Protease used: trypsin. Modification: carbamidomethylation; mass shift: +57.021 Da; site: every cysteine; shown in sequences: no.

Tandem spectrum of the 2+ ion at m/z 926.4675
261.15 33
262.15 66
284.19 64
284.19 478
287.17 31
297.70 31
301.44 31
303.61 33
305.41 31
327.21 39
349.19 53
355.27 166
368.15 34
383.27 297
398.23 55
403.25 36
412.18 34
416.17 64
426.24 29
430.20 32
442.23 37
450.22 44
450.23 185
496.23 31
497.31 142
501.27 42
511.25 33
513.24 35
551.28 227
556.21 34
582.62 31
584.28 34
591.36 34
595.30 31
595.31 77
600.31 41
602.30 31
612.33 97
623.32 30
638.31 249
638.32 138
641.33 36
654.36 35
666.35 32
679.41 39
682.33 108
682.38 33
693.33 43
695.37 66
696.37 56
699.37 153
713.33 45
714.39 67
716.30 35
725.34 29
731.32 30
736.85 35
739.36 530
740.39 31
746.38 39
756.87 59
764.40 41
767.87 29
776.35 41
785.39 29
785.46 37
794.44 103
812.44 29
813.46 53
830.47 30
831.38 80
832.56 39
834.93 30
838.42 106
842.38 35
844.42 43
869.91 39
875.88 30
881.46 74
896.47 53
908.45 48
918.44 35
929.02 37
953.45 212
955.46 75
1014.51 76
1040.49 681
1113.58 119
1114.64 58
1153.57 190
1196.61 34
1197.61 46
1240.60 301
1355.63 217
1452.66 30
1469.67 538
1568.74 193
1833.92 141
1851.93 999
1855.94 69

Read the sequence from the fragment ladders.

Given a precursor m/z of 926.4675 and a charge of 2+, the neutral mass equals 1850.920 Da.

y series | from C-terminus | start H2O + H+ (19.018):
y2 262.15: +243.13 = a gap consistent with D + K, or R + S
y3 349.19: +87.04 = S
y4 450.23: +101.04 = T
y5 551.28: +101.05 = T
y6 638.31: +87.03 = S
y7 739.36: +101.05 = T
y8 838.42: +99.06 = V
y9 953.45: +115.03 = D
y10 1040.49: +87.04 = S
y11 1153.57: +113.08 = L/I
y12 1240.60: +87.03 = S
y13 1355.63: +115.03 = D
y14 1469.67: +114.04 = N
y15 1568.74: +99.07 = V
Delta (MH+ - last y): 283.19 = residues left unassigned

Series: b; read from: N-terminus; start: a proton (1.007):
b ion 284.19: +283.18 = residues left unassigned
b ion 383.27: +99.08 = V
b ion 497.31: +114.04 = N
b ion 612.33: +115.02 = D
b ion 699.37: +87.04 = S
b ion 812.44: +113.07 = L/I
b ion 1014.51: +202.07 = a gap consistent with A + M, or D + S
b ion 1113.58: +99.07 = V

Partial sequence: [283.18 Da]VNDSLSDVTSTTS[243.13 Da]. Each L may be isoleucine.

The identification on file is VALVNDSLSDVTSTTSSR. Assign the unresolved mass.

The gap of 283.18 is VAL, calculated 283.190.
The gap of 243.13 is SR, calculated 243.133.
The peptide's calculated mass is 1850.922 Da.

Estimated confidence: very strong
Marked peaks: 262.15 y2, 349.19 y3, 450.23 y4, 551.28 y5, 638.31 y6, 739.36 y7, 838.42 y8, 953.45 y9, 1040.49 y10, 1153.57 y11, 1240.60 y12, 1355.63 y13, 1469.67 y14, 1568.74 y15, 284.19 b3, 383.27 b4, 497.31 b5, 612.33 b6, 699.37 b7, 812.44 b8, 1014.51 b10, 1113.58 b11, 1452.66 y14-NH3, 776.35 y15-NH3++, 595.31 b6-NH3, 682.33 b7-NH3, 794.44 b8-H2O, 881.46 b9-H2O, 1196.61 b12-H2O, 1197.61 b12-NH3, 355.27 a4, 1851.93 prec, 416.17 int. VNDS